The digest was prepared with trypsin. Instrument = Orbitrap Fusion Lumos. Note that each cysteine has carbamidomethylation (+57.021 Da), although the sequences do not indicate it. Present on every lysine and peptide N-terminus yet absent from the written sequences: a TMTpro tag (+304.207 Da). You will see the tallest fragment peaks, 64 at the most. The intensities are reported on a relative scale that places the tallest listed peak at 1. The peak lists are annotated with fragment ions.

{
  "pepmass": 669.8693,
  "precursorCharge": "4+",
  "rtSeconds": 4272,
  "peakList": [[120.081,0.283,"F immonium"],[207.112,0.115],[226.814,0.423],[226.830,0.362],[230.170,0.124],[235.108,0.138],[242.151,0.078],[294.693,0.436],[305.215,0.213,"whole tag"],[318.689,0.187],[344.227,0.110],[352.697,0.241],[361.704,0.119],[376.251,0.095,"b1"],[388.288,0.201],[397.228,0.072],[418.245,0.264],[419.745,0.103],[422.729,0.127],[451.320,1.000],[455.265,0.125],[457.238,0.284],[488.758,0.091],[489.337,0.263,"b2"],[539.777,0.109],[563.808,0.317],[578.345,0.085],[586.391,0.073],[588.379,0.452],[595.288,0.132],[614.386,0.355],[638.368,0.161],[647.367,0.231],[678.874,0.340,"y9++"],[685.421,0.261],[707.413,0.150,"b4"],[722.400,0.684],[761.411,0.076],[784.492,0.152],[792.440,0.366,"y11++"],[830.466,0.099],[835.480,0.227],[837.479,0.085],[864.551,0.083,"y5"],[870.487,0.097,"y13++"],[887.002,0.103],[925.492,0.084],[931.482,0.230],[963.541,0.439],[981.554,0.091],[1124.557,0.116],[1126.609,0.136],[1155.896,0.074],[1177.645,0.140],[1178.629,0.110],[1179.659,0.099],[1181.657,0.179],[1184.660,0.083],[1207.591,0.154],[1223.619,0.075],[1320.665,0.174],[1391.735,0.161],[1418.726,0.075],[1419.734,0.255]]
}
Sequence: ALM(ox)ATEGVNIEFTDSGIKR (very likely, 90%)
Modifications: oxidation on M3 | Precursor mass error: +1.2 ppm | Explained intensity: 15% | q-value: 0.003 | Residues the ladder does not order: M3-A4, T5-E6, G7-V8, N9-I10, E11-D14, S15-R19